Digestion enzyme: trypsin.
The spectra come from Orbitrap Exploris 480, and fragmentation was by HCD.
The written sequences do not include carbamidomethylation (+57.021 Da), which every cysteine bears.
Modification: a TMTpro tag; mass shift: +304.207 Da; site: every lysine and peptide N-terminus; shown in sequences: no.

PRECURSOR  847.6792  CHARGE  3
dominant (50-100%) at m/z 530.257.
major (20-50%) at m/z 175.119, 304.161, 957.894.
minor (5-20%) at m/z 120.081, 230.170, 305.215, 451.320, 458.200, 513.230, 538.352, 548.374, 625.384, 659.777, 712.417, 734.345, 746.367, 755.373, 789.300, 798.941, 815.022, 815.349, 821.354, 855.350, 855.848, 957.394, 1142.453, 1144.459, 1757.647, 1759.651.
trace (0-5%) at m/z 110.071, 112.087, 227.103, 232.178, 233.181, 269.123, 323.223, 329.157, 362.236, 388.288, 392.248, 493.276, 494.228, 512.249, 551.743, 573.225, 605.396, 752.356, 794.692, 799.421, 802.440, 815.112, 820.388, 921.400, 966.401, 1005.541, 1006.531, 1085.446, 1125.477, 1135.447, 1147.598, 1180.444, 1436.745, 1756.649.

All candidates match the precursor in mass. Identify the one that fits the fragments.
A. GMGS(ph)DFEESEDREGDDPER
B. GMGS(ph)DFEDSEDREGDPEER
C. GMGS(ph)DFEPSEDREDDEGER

B fits best. Matching b and y ions: 5 for A, 9 for B and 5 for C.

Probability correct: 90%
Ions assigned: 530.257 is y4, 957.894 is b15-H3PO4^2 isotope, 304.161 is y2, 175.119 is y1, 957.394 is b15-H3PO4^2, 734.345 is b5-H3PO4, 305.215 is intact tag, 855.848 is y14^2 isotope, 659.777 is y11^2, 458.200 is internal-DREG, 815.022 is parent-H3PO4^3, 513.230 is y4-NH3, 120.081 is immonium F, 855.350 is y14^2, 494.228 is y8^2, 493.276 is b2, 362.236 is b1, 551.743 is y9^2, 1125.477 is b8-H3PO4, 227.103 is internal-PE, 112.087 is immonium R-NH3, 1085.446 is y9-NH3, 512.249 is y4-H2O